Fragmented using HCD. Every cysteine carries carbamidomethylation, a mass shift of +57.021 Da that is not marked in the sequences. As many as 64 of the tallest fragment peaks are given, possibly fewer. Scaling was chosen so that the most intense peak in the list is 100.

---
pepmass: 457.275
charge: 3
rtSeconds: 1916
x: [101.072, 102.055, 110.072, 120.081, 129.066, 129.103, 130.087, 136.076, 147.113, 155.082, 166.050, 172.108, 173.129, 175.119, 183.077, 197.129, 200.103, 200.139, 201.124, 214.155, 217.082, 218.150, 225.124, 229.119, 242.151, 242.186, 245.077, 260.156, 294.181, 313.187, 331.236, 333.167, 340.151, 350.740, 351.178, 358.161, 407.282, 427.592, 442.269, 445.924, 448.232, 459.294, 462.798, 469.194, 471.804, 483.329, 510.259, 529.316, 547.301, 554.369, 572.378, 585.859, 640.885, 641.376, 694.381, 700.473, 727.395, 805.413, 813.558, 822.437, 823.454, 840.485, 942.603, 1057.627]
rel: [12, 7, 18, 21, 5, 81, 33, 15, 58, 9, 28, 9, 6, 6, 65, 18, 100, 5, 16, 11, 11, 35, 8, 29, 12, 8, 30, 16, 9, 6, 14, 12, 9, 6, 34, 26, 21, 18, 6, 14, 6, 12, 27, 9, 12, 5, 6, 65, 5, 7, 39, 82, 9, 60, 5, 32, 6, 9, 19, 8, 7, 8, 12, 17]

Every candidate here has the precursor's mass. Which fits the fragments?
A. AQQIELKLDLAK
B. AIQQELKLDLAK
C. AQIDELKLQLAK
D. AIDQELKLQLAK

Answer: C
b and y ions that find a matching peak: 5 for A, 6 for B, 16 for C and 11 for D.

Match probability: 99%
Ions assigned: 200.103 (b2) | 585.859 (y10^2+) | 129.103 (y1-H2O) | 183.077 (b2-NH3) | 529.316 (y9^2+) | 641.376 (y11-NH3^2+) | 147.113 (y1) | 572.378 (y5) | 218.150 (y2) | 130.087 (y1-NH3) | 700.473 (y6) | 245.077 (int(DE)) | 229.119 (int(ID)) | 462.798 (y8-H2O^2+) | 358.161 (int(IDE)) | 407.282 (y7^2+) | 813.558 (y7) | 1057.627 (y9) | 201.124 (y2-NH3) | 331.236 (y3) | 101.072 (immonium Q) | 242.151 (int(QI)) | 471.804 (y8^2+) | 459.294 (y4) | 942.603 (y8) | 214.155 (int(QI-CO)) | 217.082 (int(DE-CO)) | 172.108 (a2) | 640.885 (y11-H2O^2+) | 340.151 (int(IDE-H2O)) | 242.186 (int(LK)) | 102.055 (immonium E) | 350.740 (y6^2+) | 442.269 (y4-NH3) | 313.187 (b3) | 483.329 (int(LKLQ)) | 200.139 (y2-H2O)